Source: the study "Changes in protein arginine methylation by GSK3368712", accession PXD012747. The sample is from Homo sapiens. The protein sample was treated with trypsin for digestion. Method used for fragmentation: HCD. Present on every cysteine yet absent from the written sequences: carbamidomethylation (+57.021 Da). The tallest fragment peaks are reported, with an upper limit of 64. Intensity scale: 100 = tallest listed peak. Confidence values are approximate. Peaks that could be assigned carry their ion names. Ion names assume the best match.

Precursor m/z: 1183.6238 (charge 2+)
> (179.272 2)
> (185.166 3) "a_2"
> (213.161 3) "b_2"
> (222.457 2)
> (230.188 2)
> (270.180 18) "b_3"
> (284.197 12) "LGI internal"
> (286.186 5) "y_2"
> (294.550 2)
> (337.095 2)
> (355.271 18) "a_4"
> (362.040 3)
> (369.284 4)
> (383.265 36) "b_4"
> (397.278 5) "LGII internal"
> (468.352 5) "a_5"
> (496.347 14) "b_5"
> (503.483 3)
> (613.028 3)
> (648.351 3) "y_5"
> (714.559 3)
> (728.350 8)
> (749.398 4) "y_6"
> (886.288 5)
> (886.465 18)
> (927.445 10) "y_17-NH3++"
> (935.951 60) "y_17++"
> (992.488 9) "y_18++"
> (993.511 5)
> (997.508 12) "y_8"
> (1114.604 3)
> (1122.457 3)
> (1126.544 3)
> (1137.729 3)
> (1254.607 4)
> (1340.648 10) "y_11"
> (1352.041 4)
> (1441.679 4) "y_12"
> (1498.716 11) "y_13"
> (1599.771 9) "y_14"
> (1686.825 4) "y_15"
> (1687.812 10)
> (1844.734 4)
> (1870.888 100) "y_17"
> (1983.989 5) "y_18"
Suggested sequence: VLGIIPSSTGTSQQTFTSFQPR[+14.0157]
Certainty: 99%
Calculated monoisotopic mass: 2365.2278 Da; Share of listed intensity explained: 79%; Source protein: Nucleosome-remodeling factor subunit BPTF (BPTF, Q12830); Protein positions: 2134-2155; Taxon: Homo sapiens